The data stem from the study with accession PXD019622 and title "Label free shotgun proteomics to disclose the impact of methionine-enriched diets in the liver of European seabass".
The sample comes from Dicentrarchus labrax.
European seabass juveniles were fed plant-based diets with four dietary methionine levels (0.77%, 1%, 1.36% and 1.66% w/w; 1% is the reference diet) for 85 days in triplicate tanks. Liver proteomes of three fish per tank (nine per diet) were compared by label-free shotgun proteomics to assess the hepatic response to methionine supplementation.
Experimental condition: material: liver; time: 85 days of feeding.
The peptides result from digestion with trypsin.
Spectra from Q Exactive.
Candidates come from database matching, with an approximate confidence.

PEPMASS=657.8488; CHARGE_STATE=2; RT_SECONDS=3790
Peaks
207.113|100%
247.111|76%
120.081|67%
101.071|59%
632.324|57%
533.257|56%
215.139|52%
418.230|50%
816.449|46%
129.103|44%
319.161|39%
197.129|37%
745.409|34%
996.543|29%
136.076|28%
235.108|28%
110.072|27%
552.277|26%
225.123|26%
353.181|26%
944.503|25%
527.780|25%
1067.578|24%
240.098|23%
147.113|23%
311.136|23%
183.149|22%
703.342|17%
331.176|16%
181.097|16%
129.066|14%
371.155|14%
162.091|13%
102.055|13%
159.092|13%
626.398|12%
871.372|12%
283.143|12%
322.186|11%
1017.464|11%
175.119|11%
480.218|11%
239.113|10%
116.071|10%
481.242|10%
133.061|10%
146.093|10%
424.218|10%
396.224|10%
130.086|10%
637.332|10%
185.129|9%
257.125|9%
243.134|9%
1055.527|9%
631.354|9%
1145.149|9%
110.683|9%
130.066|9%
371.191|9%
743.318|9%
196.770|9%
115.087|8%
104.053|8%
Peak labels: 147.113 -> y1 +K, 319.161 -> y3 +GD, 418.230 -> y4 +V, 533.257 -> y5 +D, 632.324 -> y6 +V, 745.409 -> y7 +L, 816.449 -> y8 +A, 944.503 -> y9 +Q, 243.134 -> b2 +EI, 371.191 -> b3 +Q, 996.543 -> b9, 129.103 -> y1-H2O, 130.086 -> y1-NH3, 1055.527 -> y10-NH3, 527.780 -> y10-H2O²⁺, 225.123 -> b2-H2O, 353.181 -> b3-H2O, 481.242 -> b4-H2O, 552.277 -> b5-H2O, 102.055 -> a1, 215.139 -> a2, 101.071 -> imm. Q
Best hit: EIQQALVDVGDK [very high]
Chemical formula: C56H95N15O21
Calculated mass: 1313.6827 Da
Precursor error: +0.3 ppm
Observed mass: 1313.683 Da
Residues whose order the peaks leave open: E1-I2, G10-D11